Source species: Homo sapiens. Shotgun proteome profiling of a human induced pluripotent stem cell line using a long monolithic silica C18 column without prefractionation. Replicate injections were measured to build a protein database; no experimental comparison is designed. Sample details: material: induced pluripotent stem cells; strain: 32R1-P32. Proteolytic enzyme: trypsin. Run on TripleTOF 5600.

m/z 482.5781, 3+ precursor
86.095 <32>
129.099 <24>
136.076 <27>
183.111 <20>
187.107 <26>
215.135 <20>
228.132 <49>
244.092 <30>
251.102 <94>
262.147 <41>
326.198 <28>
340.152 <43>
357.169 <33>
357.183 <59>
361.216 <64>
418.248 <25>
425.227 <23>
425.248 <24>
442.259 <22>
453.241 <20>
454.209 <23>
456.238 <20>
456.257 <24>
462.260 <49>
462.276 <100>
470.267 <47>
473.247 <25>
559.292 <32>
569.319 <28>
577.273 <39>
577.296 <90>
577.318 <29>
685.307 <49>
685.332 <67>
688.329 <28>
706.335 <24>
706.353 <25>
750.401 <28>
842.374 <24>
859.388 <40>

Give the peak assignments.
577.296: y5+, 361.216: y3+, 357.183: b3+, 228.132: b2+, 462.260: y4+, 470.267: b4+, 340.152: b3-NH3+, 262.147: y2+, 859.388: y8-H2O+, 559.292: y5-H2O+, 86.095: immonium L/I, 244.092: internal NE, 569.319: b5+, 688.329: y6-H2O+, 187.107: internal VS, 706.335: y6+, 442.259: a4+, 453.241: b4-NH3+, 456.238: internal NEIV

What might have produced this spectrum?
#1 LNEIVGNEDTVSR, 99%

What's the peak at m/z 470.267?
The identity of the m/z 470.267 peak is b4+: the first 4 residues (LNEI), charge 1+.

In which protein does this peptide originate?
Replication factor C subunit 2 (RFC2, P35250), residues 47 to 59.

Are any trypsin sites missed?
Missed sites: 0.